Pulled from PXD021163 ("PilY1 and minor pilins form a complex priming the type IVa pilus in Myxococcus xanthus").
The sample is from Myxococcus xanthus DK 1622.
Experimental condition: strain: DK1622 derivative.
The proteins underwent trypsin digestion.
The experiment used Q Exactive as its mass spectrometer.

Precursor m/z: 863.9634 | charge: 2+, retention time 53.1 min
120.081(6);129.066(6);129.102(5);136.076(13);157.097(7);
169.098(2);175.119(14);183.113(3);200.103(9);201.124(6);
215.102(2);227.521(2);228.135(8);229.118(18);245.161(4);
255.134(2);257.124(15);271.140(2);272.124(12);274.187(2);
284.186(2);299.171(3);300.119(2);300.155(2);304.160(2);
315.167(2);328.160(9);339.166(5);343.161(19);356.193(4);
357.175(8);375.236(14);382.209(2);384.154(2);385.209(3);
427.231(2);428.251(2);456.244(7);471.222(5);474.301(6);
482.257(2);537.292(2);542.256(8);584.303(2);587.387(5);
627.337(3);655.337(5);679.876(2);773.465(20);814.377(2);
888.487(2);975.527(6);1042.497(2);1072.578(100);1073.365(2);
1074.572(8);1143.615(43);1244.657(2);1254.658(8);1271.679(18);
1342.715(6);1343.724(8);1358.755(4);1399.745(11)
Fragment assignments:
- y1 +R, 175.119
- y2 +V, 274.187
- y3 +T, 375.236
- y4 +V, 474.301
- y5 +L, 587.387
- y6 +W, 773.465
- y7 +D, 888.487
- y8 +S, 975.527
- y9 +P, 1072.578
- y10 +A, 1143.615
- y11 +Q, 1271.679
- y12 +A, 1342.715
- y13 +G, 1399.745
- b2 +ID, 229.118
- b4 +VG, 385.209
- b5 +A, 456.244
- b6 +Q, 584.303
- b7 +A, 655.337
- y11-NH3, 1254.658
- y11-H2O++, 627.337
- a2, 201.124
- a5, 428.251
- internal GA, 129.066
- internal VG-CO, 129.102
- internal VG, 157.097
- internal AP, 169.098
- internal AQ, 200.103
- internal DV, 215.102
- internal VGA, 228.135
- internal GAQ, 257.124
- internal AQA, 271.140
- internal DVG, 272.124
- internal PSD, 300.119
- internal GAQA, 328.160
- internal DVGA, 343.161
- internal VGAQ, 356.193
- y12 13C, 1343.724
Sequences that fit:
1. IDVGAQAPSDWLVTVR (confidence 99%)
Modified residues: none
Calculated monoisotopic mass: 1725.9050 Da
Precursor error: +4.2 ppm
Intensity explained: 80%
Cleavages seen: 14 of 15
Precursor neutral mass: 1725.912 Da
Residues the ladder does not order: I1-D2